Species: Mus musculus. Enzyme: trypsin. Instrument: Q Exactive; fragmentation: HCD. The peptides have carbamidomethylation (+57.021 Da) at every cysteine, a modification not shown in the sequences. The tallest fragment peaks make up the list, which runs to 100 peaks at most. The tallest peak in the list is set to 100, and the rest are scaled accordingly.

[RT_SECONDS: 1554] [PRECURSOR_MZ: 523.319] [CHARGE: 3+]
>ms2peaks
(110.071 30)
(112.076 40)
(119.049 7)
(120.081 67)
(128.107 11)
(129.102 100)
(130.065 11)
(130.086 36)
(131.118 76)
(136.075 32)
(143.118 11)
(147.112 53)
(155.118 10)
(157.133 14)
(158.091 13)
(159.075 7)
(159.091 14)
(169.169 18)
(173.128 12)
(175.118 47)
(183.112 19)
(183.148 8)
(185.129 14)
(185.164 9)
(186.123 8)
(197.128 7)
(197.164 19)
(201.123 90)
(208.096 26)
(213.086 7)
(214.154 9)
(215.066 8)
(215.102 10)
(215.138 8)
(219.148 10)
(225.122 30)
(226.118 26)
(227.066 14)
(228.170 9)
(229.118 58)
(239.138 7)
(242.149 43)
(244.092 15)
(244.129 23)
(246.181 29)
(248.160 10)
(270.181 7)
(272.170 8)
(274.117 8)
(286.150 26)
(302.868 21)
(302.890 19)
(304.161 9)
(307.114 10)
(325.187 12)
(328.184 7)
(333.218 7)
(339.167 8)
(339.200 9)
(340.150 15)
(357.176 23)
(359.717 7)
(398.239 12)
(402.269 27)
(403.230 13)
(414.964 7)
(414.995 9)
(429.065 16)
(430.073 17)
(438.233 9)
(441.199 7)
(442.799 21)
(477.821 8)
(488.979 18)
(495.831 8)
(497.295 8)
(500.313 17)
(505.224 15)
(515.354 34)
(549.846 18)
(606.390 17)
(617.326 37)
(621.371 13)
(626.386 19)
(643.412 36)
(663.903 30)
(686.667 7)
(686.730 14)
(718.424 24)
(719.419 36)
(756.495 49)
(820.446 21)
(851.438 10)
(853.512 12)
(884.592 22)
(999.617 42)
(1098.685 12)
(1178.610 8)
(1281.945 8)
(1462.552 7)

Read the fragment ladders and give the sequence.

A precursor at m/z 523.319 with charge 3+ means a neutral mass of 1566.935 Da.

y series, read from the C-terminus, starting from water plus a proton (19.018):
y1 147.112: +128.094 = K
y2 246.181: +99.069 = V
y 402.269: +156.088 = tentatively R, or G + V, order unknown
y 515.354: +113.085 = L/I
y 643.412: +128.058 = Q
y 756.495: +113.083 = L/I
y 884.592: +128.097 = K
y 999.617: +115.025 = D
y 1098.685: +99.068 = V
Last y ion to whole peptide (MH+): 469.26 = an unresolved gap

b series from the N-terminal end, starting value H+ (1.007):
b2 242.149: +241.142 = tentatively L/I + Q, order unknown
b3 357.176: +115.027 = D

Given the precursor mass, the b ion at 357.176 and the y ion at 1098.685 break bonds that are 113.09 apart: L/I

The steps fix {241.142}DLVDKLQL{156.088}VK, where a mass stands for residues that they leave open. Read L as L or I.

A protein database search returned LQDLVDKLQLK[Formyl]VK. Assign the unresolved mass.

241.142: LQ, 241.143 by calculation
156.088: K[Formyl], 156.090 by calculation
The peptide's calculated mass is 1566.934 Da.

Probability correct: 0.90
Peaks accounted for:
- 147.112: y1
- 246.181: y2
- 402.269: y3
- 515.354: y4
- 643.412: y5
- 756.495: y6
- 884.592: y7
- 442.799: y7++
- 999.617: y8
- 500.313: y8++
- 1098.685: y9
- 549.846: y9++
- 606.390: y10++
- 663.903: y11++
- 242.149: b2
- 357.176: b3
- 129.102: y1-H2O
- 130.086: y1-NH3
- 228.170: y2-H2O
- 626.386: y5-NH3
- 719.419: y12-NH3++
- 225.122: b2-NH3
- 339.167: b3-H2O
- 340.150: b3-NH3
- 214.154: a2
- 328.184: int. DLV
- 398.239: int. QLK[Formyl]